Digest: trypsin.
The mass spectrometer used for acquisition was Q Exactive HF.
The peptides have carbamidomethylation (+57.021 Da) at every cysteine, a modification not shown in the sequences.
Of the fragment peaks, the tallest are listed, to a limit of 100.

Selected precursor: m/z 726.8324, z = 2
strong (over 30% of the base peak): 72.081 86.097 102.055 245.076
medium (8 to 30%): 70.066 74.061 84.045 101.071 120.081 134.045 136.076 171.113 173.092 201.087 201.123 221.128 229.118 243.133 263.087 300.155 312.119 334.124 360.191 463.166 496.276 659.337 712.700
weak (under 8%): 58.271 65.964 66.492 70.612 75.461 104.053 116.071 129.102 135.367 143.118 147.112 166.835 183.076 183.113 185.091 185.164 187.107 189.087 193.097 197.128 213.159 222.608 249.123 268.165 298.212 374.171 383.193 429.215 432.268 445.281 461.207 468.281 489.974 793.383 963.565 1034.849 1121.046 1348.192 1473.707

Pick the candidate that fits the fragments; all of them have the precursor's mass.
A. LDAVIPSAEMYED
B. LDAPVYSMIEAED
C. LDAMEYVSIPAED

B (LDAPVYSMIEAED).

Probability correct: 99%
Annotated peaks: Imm-P = 70.066; Imm-V = 72.081; Imm-E-H2O = 84.045; Imm-L/I = 86.097; Imm-E = 102.055; Imm-M = 104.053; y1 = 134.045; Imm-Y = 136.076; internal EA-CO = 173.092; internal EA-H2O = 183.076; internal PV = 197.128; internal EA = 201.087; a2 = 201.123; b2 = 229.118; internal IE = 243.133; y2-H2O = 245.076; y2 = 263.087; internal APV = 268.165; b3 = 300.155; y3 = 334.124; internal PVY = 360.191; internal MIE = 374.171; internal DAPV = 383.193; internal SMIE = 461.207; y4 = 463.166; a5 = 468.281; b5 = 496.276; b6 = 659.337